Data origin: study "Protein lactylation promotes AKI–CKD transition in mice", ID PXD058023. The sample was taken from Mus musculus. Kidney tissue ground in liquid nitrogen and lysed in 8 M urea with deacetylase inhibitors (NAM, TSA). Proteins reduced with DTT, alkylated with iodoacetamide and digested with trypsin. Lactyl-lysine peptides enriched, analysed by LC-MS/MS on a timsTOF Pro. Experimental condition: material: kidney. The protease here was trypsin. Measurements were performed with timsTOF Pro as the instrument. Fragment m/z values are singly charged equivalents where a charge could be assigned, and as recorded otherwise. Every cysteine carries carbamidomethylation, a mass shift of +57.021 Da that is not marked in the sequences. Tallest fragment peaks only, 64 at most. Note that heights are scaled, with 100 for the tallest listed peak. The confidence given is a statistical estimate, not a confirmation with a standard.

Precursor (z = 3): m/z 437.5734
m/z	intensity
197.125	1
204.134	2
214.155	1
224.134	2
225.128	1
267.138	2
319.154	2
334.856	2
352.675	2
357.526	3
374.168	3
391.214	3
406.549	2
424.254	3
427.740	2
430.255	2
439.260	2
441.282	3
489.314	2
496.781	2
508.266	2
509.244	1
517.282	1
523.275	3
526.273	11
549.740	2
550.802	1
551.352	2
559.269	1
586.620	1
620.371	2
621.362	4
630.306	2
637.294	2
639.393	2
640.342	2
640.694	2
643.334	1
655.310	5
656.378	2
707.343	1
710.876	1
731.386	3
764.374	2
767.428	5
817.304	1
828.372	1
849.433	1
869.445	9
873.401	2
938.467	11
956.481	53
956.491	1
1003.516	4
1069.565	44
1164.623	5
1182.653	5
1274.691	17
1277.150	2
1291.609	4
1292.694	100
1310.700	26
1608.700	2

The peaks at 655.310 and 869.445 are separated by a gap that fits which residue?
Delta = 214.135; match: lysine (K) with hydroxyisobutyrylation (residue mass 214.132).

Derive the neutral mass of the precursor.
Using (m/z − 1.00728) × 3, the mass is 1309.698 Da.

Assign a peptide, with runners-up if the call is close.
1. QIISK(hib)EQGHGK, highly likely, 90%

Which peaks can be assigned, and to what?
204.134 [y2] | 214.155 [a2] | 319.154 [y6-H2O++] | 424.254 [b4-H2O] | 509.244 [y5-NH3] | 526.273 [y5] | 559.269 [int SK(hib)EQ] | 655.310 [y6] | 767.428 [b6-H2O] | 869.445 [y7] | 938.467 [y8-H2O] | 956.481 [y8] | 1069.565 [y9] | 1182.653 [y10] | 1310.700 [parent]

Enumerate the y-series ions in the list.
y2, y5, y6, y7, y8, y9 and y10.

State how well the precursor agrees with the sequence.
With a calculated m/z of 437.5736, the error comes to -0.5 ppm.

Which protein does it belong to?
Phenylalanine--tRNA ligase beta subunit (Farsb, Q9WUA2), residues 43 to 53.

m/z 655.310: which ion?
m/z 655.310 is identified as y6, representing the last 6 residues (EQGHGK), charge 1+.